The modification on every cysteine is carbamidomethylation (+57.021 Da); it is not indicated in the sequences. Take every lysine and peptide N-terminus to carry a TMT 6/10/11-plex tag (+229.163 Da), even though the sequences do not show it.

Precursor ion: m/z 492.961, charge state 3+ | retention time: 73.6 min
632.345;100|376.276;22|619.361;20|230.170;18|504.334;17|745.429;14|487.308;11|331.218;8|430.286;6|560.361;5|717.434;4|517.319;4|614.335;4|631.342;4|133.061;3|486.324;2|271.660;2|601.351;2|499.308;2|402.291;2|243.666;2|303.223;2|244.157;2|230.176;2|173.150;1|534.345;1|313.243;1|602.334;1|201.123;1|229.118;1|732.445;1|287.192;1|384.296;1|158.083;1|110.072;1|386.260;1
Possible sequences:
  TVSDLIDQK, probability 0.99
Mods: only the fixed ones
Formula: C59[13C]8H115N13[15N]2O21
Share of listed intensity explained: 90%
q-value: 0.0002
Organism: Homo sapiens
Neutral mass: 1475.861 Da
Fragment ions: 376.276 -> y_1 +K, 504.334 -> y_2 +Q, 619.361 -> y_3 +D, 732.445 -> y_4 +I, 331.218 -> b_1 +T, 430.286 -> b_2 +V, 517.319 -> b_3 +S, 632.345 -> b_4 +D, 745.429 -> b_5 +L, 486.324 -> y_2-H2O, 487.308 -> y_2-NH3, 244.157 -> y_2-NH3²⁺, 601.351 -> y_3-H2O, 602.334 -> y_3-NH3, 499.308 -> b_3-H2O, 614.335 -> b_4-H2O, 303.223 -> a_1, 402.291 -> a_2, 717.434 -> a_5, 201.123 -> internal DL-CO, 229.118 -> internal DL, 230.170 -> intact tag

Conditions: The sample derives from Homo sapiens. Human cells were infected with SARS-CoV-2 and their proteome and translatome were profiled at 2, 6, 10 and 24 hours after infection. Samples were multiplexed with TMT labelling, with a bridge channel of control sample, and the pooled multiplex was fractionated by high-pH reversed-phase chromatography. Sample details: run type: fraction series; material: cells; fraction: 4. Digestion: trypsin. Instrument = Q Exactive HF; fragmentation = HCD.